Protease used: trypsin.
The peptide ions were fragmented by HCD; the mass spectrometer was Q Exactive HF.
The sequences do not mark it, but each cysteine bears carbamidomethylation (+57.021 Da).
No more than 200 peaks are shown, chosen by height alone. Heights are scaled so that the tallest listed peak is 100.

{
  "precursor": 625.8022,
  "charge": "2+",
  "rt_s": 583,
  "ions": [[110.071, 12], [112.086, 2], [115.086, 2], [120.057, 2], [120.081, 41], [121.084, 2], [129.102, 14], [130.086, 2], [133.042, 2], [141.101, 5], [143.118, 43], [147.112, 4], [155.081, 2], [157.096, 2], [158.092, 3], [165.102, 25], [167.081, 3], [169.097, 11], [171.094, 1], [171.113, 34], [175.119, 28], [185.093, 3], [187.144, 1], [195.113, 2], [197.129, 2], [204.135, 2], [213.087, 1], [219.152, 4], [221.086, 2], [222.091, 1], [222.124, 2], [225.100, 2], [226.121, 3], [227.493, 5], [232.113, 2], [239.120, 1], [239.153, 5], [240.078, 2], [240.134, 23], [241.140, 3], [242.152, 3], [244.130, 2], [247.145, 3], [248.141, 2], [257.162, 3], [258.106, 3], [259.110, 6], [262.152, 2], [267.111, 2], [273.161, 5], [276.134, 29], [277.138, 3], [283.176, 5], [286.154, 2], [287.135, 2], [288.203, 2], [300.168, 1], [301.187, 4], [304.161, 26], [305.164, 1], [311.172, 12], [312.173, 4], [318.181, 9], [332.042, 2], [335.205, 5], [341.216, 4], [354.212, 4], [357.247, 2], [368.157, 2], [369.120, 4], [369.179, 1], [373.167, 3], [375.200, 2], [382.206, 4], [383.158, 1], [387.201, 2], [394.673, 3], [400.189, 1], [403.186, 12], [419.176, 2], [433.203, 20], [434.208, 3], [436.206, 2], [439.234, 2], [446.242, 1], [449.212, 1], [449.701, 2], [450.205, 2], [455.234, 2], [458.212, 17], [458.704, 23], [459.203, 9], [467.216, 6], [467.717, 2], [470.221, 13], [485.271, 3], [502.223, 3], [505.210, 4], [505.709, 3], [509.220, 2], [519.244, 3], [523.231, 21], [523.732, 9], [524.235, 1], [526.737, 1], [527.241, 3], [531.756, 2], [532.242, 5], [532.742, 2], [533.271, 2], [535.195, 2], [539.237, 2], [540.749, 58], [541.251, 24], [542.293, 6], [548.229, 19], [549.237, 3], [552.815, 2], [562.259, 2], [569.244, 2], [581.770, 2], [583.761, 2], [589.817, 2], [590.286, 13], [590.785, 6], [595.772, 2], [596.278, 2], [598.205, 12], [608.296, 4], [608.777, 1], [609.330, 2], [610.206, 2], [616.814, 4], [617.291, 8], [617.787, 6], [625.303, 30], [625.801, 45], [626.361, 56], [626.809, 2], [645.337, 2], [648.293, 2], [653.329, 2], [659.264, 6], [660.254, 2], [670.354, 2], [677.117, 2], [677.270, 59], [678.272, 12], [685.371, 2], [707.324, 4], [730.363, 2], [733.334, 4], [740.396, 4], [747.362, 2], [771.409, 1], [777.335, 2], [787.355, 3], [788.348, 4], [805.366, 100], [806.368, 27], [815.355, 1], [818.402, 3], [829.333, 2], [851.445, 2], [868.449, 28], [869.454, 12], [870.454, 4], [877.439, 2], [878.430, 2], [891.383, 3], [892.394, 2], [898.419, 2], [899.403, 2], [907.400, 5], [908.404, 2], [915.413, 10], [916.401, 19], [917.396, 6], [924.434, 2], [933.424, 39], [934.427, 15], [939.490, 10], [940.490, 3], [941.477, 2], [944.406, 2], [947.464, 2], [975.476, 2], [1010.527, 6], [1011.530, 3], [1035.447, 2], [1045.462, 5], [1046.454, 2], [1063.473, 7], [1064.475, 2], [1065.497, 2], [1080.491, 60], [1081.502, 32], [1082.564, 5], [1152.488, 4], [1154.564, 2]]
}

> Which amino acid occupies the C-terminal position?
R = arginine.

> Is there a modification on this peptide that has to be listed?
No modification to report.

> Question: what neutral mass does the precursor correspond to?
The m/z less the proton mass (1.00728), all multiplied by 2, is 1249.590 Da.

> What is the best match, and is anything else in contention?
AVFQKEDEER (99%)

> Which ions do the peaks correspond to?
175.119: y1 +R | 304.161: y2 +E | 433.203: y3 +E | 548.229: y4 +D | 677.270: y5 +E | 805.366: y6 +K | 403.186: y6 2+ | 933.424: y7 +Q | 467.216: y7 2+ | 1080.491: y8 +F | 540.749: y8 2+ | 590.286: y9 2+ +V | 171.113: b2 +AV | 318.181: b3 +F | 446.242: b4 +Q | 818.402: b7 +KED | 158.092: y1-NH3 | 286.154: y2-H2O | 287.135: y2-NH3 | 659.264: y5-H2O | 787.355: y6-H2O | 394.673: y6-NH3 2+ | 915.413: y7-H2O | 916.401: y7-NH3 | 458.212: y7-H2O 2+ | 458.704: y7-NH3 2+ | 1063.473: y8-NH3 | 532.242: y8-NH3 2+ | 581.770: y9-NH3 2+ | 300.168: b3-H2O | 685.371: b6-H2O | 143.118: a2 | 617.291: prec-NH3 2+ | 625.801: prec 2+ | 247.145: int. VF | 248.141: int. FQ-CO | 257.162: int. QK | 276.134: int. FQ | 375.200: int. VFQ | 533.271: int. FQKE | 112.086: Imm-R-NH3 | 120.081: Imm-F | 121.084: Imm-F isotope | 277.138: int. FQ isotope | 305.164: y2 isotope | 434.208: y3 isotope | 459.203: y7-NH3 2+ isotope | 467.717: y7 2+ isotope | 532.742: y8-NH3 2+ isotope | 541.251: y8 2+ isotope | 549.237: y4 isotope | 590.785: y9 2+ isotope | 617.787: prec-NH3 2+ isotope | 678.272: y5 isotope | 806.368: y6 isotope | 917.396: y7-NH3 isotope | 934.427: y7 isotope | 1064.475: y8-NH3 isotope | 1081.502: y8 isotope

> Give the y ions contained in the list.
y1, y2, y3, y4, y5, y6, y7, y8 and y9.

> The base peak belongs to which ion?
m/z 805.366 is assigned as y6, that is, the last 6 residues (KEDEER), charge 1+.